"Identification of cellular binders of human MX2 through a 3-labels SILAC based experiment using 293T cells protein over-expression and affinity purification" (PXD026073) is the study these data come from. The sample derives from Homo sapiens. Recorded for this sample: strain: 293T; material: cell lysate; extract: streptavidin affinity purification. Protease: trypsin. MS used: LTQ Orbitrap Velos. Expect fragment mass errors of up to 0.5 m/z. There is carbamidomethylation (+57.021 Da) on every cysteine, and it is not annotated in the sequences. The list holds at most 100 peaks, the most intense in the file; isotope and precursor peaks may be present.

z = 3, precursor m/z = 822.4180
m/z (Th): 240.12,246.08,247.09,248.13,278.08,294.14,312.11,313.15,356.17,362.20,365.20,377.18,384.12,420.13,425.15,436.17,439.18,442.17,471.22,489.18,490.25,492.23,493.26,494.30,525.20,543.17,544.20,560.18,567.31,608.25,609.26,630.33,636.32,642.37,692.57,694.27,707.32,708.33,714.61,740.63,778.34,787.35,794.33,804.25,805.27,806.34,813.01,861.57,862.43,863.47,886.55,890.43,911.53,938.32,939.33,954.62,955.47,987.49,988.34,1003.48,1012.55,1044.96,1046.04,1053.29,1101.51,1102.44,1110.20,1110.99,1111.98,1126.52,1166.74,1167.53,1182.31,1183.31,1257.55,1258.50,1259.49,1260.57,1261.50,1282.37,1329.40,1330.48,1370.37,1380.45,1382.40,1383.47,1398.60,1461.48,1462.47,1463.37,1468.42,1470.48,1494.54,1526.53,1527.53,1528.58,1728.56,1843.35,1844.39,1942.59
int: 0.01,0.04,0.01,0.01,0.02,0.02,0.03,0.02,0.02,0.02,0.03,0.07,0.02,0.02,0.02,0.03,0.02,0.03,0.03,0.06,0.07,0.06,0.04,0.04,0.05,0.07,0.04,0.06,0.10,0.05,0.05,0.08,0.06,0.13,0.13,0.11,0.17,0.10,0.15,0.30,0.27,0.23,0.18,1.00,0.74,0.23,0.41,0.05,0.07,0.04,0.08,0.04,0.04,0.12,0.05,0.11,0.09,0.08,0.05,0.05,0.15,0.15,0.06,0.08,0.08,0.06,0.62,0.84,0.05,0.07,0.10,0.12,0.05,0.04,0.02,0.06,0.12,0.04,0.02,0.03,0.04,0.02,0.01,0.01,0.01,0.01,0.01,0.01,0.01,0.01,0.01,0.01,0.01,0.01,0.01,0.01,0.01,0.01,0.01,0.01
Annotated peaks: 278.08: y2+ +PR[+6.0201], 377.18: y3+ +V, 492.23: y4+ +D, 694.27: y6+ +SD, 938.32: y8+ +ED, 1182.31: y10+ +ED, 1329.40: y11+ +F, 911.53: y15++, 1012.55: y17++ +DS, 1110.99: y19++ +PV, 1167.53: y20++ +L, 778.34: y20+++, 246.08: b2+ +K[+4.0251]L, 442.17: b4+ +PV, 890.43: b8+, 642.37: b11++ +NK[+4.0251]F, 707.32: b12++ +E, 886.55: b15++ +DED, 1044.96: b18++ +SDD, 1003.48: y17-H2O++, 1101.51: y19-H2O++, 939.33: y8+ 13C, 1183.31: y10+ 13C, 1330.48: y11+ 13C
Leading candidate: K[+4.0251]LPVDSVFNK[+4.0251]FEDEDSDDVPR[+6.0201], almost certain
Modifications: a SILAC label on K1, a SILAC label on K10 and a heavy SILAC label on R21
Elemental formula: C101[13C]6H155[2H]8N27O39
Calculated mass: 2464.2305 Da
Precursor error: +0.7 ppm
Cleavages seen: 13 of 20
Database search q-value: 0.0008
Protein: RNA-binding protein 25 (RBM25, P49756)
Protein's organism: Homo sapiens
Order not shown by the fragments: P3-V4, D5-S6, V7-F8, N9-K10, E14-D15, S16-D17, P20-R21